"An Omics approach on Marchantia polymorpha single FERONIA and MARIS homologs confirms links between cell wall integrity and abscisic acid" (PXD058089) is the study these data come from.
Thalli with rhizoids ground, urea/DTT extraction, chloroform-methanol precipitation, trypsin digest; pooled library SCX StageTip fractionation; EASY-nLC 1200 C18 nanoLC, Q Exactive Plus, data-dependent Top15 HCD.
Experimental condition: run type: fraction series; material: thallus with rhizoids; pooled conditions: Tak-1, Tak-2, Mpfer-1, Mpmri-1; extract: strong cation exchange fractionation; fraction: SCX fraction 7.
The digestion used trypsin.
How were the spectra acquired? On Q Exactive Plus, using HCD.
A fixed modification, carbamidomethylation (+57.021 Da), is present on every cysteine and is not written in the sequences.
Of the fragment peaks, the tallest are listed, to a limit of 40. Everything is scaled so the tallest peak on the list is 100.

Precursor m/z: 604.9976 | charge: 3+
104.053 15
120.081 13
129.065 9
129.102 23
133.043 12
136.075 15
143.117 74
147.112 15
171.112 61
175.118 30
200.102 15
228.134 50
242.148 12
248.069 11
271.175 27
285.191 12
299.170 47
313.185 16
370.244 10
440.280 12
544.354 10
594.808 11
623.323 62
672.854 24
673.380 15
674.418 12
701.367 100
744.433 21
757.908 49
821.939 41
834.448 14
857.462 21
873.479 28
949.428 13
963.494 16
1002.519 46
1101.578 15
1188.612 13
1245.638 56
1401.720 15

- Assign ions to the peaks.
  internal AG at 129.065 | a2 at 143.117 | b2 at 171.112 | y1 at 175.118 | internal AGA at 200.102 | b3 at 228.134 | internal QI at 242.148 | a4 at 271.175 | b4 at 299.170 | internal AGAI at 313.185 | internal QIK at 370.244 | y4 at 544.354 | y10^2+ at 594.808 | y11^2+ at 623.323 | y12^2+ at 672.854 | y13^2+ at 701.367 | y6 at 744.433 | y14^2+ at 757.908 | y16^2+ at 821.939 | y17^2+ at 857.462 | y7 at 873.479 | y8 at 1002.519 | y9 at 1101.578 | y10 at 1188.612 | y11 at 1245.638 | y13 at 1401.720

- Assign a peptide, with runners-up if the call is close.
  VAGAIGVGSVEEAEQIKR - very strong

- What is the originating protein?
  CUE domain-containing protein (AXG93_1420s1070, A0A176VWQ8), residues 1014 to 1031.

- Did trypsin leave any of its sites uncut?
  1 missed, following K17.